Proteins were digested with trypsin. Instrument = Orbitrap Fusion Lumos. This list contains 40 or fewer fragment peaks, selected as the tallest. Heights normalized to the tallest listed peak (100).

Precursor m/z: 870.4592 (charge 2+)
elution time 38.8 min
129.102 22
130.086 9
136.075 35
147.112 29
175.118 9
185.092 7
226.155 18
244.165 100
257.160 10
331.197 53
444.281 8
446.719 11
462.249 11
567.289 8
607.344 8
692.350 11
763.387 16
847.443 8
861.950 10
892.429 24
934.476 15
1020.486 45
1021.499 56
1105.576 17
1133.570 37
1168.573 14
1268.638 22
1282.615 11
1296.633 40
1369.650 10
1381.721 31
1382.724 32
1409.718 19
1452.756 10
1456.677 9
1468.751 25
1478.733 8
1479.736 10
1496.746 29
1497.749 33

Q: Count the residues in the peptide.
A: 14 residues.

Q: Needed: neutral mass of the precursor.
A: 1738.904 Da, where the mass equals 2 times (m/z − 1.00728).

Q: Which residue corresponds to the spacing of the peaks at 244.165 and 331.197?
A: They sit 87.032 apart, and that matches serine (S) (residue mass 87.032).

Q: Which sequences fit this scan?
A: RVSWYAEQLYISPK
Probability correct: 99%

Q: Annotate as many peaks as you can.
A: 129.10 y1-H2O; 130.09 y1-NH3; 136.08 Imm-Y; 147.11 y1; 185.09 int(SP); 226.16 y2-H2O; 244.17 y2; 331.20 y3; 444.28 y4; 446.72 b7²⁺; 567.29 b9²⁺; 607.34 y5; 692.35 b5; 763.39 b6; 861.95 precursor-NH3²⁺; 892.43 b7; 1020.49 b8; 1105.58 a9; 1133.57 b9; 1268.64 a10; 1296.63 b10; 1381.72 a11; 1382.72 a11 13C; 1409.72 b11; 1468.75 a12; 1478.73 b12-H2O; 1479.74 b12-NH3; 1496.75 b12; 1497.75 b12 13C
Probably mixed in: GGGLSSNFSSSNAIMGVR [z=2] - 175.12 y1; 462.25 y4; 847.44 y8; 934.48 y9; 1168.57 y11; 1282.62 y12; 1369.65 y13; 1456.68 y14